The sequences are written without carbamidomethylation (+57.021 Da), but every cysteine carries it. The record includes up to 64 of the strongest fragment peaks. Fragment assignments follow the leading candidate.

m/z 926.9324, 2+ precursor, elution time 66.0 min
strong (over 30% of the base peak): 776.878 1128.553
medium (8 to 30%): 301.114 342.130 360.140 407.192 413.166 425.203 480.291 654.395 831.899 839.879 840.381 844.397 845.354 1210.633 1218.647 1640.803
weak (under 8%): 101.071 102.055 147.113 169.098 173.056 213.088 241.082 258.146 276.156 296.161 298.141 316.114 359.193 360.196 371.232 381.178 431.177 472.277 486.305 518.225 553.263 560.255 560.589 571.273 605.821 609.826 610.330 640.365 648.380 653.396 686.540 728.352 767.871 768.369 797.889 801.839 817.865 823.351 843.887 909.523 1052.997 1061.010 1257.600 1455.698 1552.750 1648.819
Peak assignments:
147.11  y1+ +K
276.16  y2+ +E
1128.55  y11+
1257.60  y12+ +E
1455.70  y14+ +PT
728.35  y14++
1552.75  y15+ +P
776.88  y15++
173.06  b1+ +[+43.0058]-E
301.11  b2+ +Q
258.15  y2-H2O+
767.87  y15-H2O++
768.37  y15-NH3++
831.90  y16-H2O++
296.16  int PPT
381.18  int EPGP
425.20  int PPTE
101.07  immonium Q
102.06  immonium E
First choice: [+43.0058]-EQPPTEPGPQSASEVEK, 0.90
Modifications: carbamylation on the N-terminus
Calculated mass: 1851.8487 Da
From protein: Opioid growth factor receptor (OGFR, Q9NZT2)
Protein positions: 393-409
Organism: Homo sapiens
Measured neutral mass: 1851.850 Da
Order taken from the database: P4-T5, P7-V15

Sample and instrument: Sample from Homo sapiens. Sample details: material: cells; strain: 143B.TK- and its rho0 derivative (mixed); method: SILAC labelling, Q Exactive; silac mix: rho0 cells versus parental 143B.TK- cells. Enzymatic digestion was performed using trypsin. Precursor fragmentation: HCD.